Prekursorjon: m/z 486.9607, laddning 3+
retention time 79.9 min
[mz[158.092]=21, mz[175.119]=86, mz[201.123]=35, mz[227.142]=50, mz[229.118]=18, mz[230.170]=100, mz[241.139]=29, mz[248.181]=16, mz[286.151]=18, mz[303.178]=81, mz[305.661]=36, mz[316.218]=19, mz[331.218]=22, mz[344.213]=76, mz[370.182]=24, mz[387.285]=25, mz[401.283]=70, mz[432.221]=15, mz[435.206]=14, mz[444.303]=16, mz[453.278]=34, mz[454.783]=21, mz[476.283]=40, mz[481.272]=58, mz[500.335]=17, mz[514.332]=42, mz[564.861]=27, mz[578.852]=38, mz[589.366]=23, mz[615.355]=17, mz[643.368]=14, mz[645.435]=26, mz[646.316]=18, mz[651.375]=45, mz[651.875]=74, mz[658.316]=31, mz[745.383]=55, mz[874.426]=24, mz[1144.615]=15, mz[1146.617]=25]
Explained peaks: 175.119 is y1 | 303.178 is y2 | 432.221 is y3 | 658.316 is y5 | 331.218 is b1 | 444.303 is b2 | 401.283 is b3 2+ | 514.332 is b5 2+ | 578.852 is b6 2+ | 158.092 is y1-NH3 | 286.151 is y2-NH3 | 230.170 is intact tag
Assignment: [+229.1629]-TLK[+229.1629]PEEQR
Confidence: very strong, 99%
PTMs: a TMT 6/10/11-plex tag on the N-terminus and a TMT 6/10/11-plex tag on K3
Calculated monoisotopic mass: 1457.8608 Da
Share of listed intensity explained: 38%
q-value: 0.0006
From protein: Plectin (PLEC, Q15149)
Position in protein: 1053-1060
Measured neutral mass: 1457.860 Da

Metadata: Sample: Homo sapiens. Sample conditions: material: lung tissue; clinical group: never-smoker lung adenocarcinoma without EGFR or ALK alteration; extract: tryptic peptides, high-pH reversed-phase fraction, global proteome; fraction: 3. Digest: trypsin. The mass spectrometer used was Q Exactive, with HCD as the fragmentation method.